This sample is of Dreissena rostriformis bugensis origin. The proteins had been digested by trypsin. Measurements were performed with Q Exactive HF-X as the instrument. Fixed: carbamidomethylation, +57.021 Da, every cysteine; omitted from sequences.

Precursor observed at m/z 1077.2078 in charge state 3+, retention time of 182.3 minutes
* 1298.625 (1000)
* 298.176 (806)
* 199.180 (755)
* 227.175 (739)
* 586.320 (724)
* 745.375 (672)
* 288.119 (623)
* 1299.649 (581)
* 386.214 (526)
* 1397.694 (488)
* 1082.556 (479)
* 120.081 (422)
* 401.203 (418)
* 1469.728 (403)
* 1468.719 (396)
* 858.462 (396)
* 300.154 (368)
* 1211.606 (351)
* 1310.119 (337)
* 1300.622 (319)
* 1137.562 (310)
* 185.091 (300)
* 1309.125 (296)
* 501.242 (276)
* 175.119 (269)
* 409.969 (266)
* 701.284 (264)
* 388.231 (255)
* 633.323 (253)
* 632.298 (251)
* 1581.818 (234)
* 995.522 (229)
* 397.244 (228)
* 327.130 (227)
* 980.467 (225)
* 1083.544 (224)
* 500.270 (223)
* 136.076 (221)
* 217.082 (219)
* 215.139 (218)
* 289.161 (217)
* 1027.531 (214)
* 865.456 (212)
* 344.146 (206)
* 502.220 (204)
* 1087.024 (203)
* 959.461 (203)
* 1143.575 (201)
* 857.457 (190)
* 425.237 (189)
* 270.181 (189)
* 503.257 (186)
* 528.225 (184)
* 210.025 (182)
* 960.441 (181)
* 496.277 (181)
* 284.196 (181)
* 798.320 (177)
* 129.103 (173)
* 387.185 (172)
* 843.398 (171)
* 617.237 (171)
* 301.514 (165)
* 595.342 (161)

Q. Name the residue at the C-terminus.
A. R (arginine).

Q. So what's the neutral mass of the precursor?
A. 3228.602 Da, calculated as (m/z − 1.00728) × 3.

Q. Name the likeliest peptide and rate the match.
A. LLTDAVDDITTIDDFLAVSESHILEDVNR - 99%

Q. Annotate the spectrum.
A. 175.119 -> y1 +R | 289.161 -> y2 +N | 388.231 -> y3 +V | 503.257 -> y4 +D | 632.298 -> y5 +E | 745.375 -> y6 +L | 858.462 -> y7 +I | 995.522 -> y8 +H | 1082.556 -> y9 +S | 1211.606 -> y10 +E | 1298.625 -> y11 +S | 1397.694 -> y12 +V | 1468.719 -> y13 +A | 1581.818 -> y14 +L | 1087.024 -> y19++ | 1137.562 -> y20++ +T | 1309.125 -> y23++ +DDI | 227.175 -> b2 +LL | 843.398 -> b8 | 1299.649 -> b24++ | 1300.622 -> y23-NH3++ | 425.237 -> b4-H2O | 496.277 -> b5-H2O | 595.342 -> b6-H2O | 199.180 -> a2 | 215.139 -> internal LT | 217.082 -> internal TD | 284.196 -> internal LAV | 288.119 -> internal TDA | 344.146 -> internal DDI | 387.185 -> internal TDAV | 401.203 -> internal LTDA | 120.081 -> F immonium | 1469.728 -> y13 13C

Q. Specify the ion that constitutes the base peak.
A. Ion: y11. m/z: 1298.625. Corresponds to the last 11 residues (SESHILEDVNR), charge 1+.

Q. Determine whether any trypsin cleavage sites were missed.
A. It has none.

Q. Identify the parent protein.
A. Catenin alpha (DPMN_066106, A0A9D3YSV7, Dreissena polymorpha), residues 488 to 516.

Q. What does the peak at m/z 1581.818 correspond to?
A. The peak at m/z 1581.818 is y14: the last 14 residues (LAVSESHILEDVNR), charge 1+.